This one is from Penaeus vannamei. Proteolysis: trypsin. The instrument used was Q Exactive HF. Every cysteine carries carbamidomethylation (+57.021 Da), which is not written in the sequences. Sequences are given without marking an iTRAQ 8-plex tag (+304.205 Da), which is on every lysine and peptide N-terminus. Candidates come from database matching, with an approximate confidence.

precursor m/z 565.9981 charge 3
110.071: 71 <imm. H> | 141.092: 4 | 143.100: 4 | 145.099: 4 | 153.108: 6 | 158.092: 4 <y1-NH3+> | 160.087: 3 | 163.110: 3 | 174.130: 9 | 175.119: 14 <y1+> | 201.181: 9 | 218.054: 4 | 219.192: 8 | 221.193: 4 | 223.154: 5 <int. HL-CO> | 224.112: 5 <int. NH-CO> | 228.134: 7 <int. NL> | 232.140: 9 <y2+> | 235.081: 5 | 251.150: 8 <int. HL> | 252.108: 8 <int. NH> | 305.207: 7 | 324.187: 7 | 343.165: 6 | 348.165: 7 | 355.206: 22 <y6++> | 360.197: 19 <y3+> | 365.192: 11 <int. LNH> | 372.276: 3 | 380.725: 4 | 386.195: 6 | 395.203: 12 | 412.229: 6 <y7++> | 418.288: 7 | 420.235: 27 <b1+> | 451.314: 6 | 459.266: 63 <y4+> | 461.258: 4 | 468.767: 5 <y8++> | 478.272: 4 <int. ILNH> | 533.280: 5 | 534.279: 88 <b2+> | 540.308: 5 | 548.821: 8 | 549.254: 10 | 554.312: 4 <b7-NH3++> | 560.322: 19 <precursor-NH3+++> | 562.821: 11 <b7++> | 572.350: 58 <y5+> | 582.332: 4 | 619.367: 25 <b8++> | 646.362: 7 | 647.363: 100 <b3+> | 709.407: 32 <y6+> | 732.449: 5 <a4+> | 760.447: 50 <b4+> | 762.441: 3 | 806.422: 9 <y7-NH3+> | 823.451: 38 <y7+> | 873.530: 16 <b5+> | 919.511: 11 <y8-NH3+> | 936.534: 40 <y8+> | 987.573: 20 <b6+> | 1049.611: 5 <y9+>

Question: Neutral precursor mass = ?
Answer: Taking the proton mass 1.00728 off the m/z and then multiplying by 3 gives 1694.972 Da.

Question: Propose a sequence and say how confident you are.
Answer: DNLILNHLVQGR
Confidence: almost certain
Runners-up: none found